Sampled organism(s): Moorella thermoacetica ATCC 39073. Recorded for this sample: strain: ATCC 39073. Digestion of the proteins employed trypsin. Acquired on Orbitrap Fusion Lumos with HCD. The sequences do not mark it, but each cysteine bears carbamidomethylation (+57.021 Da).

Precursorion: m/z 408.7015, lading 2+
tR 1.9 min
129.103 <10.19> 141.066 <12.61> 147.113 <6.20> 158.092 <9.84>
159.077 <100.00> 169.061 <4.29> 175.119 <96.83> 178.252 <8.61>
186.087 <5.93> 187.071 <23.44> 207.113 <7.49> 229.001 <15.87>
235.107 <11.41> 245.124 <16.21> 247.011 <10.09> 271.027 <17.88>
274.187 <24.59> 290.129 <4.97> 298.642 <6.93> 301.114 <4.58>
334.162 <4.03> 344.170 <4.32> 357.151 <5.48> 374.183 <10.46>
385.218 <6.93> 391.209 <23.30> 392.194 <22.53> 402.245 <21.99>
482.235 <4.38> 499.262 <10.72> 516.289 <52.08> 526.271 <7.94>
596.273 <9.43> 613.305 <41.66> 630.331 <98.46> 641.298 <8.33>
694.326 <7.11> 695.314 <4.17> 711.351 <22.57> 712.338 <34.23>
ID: DANNQVR
Reliability: 99%
Calculated mass: 815.3886 Da
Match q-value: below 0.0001
Source protein: Pyridoxal-5'-phosphate-dependent enzyme, beta subunit (Moth_2000, Q2RGZ3)
Location: 49-55
Organism: Moorella thermoacetica
Precursor neutral mass: 815.388 Da
Residues whose order the peaks leave open: D1-A2
Fragment ions: y1-NH3+ (158.092), a2+ (159.077), b2-H2O+ (169.061), y1+ (175.119), internal-AN (186.087), b2+ (187.071), y2+ (274.187), b3+ (301.114), internal-NNQ (357.151), y3-NH3+ (385.218), y3+ (402.245), y4-NH3+ (499.262), y4+ (516.289), y5-NH3+ (613.305), y5+ (630.331)